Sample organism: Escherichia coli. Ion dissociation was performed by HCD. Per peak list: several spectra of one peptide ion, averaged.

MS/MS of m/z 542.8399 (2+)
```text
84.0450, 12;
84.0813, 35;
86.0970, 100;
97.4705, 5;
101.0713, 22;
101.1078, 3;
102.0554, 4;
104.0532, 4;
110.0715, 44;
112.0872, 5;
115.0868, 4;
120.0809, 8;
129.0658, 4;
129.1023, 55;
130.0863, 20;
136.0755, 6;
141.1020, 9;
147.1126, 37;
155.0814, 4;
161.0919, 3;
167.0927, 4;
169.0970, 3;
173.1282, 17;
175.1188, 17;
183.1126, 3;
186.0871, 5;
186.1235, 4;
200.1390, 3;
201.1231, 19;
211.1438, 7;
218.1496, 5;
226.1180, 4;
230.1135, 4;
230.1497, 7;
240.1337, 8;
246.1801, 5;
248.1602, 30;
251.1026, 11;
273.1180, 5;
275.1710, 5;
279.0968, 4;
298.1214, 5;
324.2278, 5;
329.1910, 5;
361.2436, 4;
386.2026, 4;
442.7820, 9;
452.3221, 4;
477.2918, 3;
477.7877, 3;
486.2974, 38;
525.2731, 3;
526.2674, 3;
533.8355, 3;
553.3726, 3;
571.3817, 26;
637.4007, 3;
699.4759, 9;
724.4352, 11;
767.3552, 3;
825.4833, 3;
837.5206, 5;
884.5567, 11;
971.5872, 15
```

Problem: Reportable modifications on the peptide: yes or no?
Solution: Negative.

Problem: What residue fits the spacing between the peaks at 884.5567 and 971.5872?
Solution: Gap: 87.0305 | Match: serine (S) | Residue mass: 87.0320

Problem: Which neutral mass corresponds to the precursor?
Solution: 1083.665 Da; that is (m/z − 1.00728) times 2.

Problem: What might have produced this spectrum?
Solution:
1. ISGQKPLITK (0.99)

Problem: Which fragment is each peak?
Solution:
84.0450 imm. Q-17
84.0813 imm. K-17
86.0970 imm. L/I
101.0713 imm. Q
101.1078 imm. K
129.1023 y1-18
130.0863 y1-17
147.1126 y1
173.1282 a2
183.1126 b2-18
186.0871 internal-GQ
201.1231 b2
211.1438 internal-PL
230.1497 a3
240.1337 b3-18
248.1602 y2
273.1180 internal-SGQ
324.2278 internal-PLI
361.2436 y3
386.2026 b4
442.7820 y8^2+
452.3221 internal-KPLI
477.2918 y9-18^2+
477.7877 y9-17^2+
486.2974 y9^2+
533.8355 precursor-18^2+
553.3726 y5-18
571.3817 y5
699.4759 y6
724.4352 b7
837.5206 b8
884.5567 y8
971.5872 y9